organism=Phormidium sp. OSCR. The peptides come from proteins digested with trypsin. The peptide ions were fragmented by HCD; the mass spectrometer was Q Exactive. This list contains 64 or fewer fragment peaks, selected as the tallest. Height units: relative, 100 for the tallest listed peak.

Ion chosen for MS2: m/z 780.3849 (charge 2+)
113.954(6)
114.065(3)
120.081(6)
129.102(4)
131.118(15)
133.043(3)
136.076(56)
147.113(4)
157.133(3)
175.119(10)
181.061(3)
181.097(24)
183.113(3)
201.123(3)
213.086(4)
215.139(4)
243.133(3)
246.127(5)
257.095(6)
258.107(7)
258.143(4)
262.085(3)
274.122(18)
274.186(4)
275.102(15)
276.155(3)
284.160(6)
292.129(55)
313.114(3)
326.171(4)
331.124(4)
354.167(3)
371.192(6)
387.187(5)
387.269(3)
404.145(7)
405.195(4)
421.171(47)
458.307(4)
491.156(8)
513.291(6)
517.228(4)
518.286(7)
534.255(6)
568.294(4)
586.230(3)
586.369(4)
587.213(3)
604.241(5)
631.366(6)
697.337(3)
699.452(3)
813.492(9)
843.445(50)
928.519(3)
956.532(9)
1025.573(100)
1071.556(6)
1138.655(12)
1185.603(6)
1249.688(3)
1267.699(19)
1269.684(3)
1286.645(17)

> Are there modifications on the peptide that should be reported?
Yes, the peptide has carbamidomethylation on C2.

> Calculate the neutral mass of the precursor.
1558.755 Da; that is (m/z − 1.00728) times 2.

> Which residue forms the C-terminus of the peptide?
That is lysine (K).

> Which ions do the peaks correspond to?
ion	m/z
y1	147.113
y2	276.155
y3	405.195
y4	518.286
y5	631.366
y7	843.445
y8	956.532
y9	1071.556
y10	1185.603
y11	1286.645
b2	274.122
b5	604.241
y1-H2O	129.102
y2-H2O	258.143
y3-H2O	387.187
b5-H2O	586.230
b5-NH3	587.213
a2	246.127
TND-H2O internal	313.114
DIP internal	326.171
TND internal	331.124
C[+57.0215]TND internal	491.156
PDILE internal	568.294
PDILEE internal	697.337
immonium C(cam)	133.043

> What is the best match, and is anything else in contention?
IC[+57.0215]TNDIPDILEEK
Estimated probability: 0.99
Other possibilities: nothing close

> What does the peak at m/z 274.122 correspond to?
The peak at m/z 274.122 comes from b2, that is, the first 2 residues (IC), charge 1+.

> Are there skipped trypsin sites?
It has none.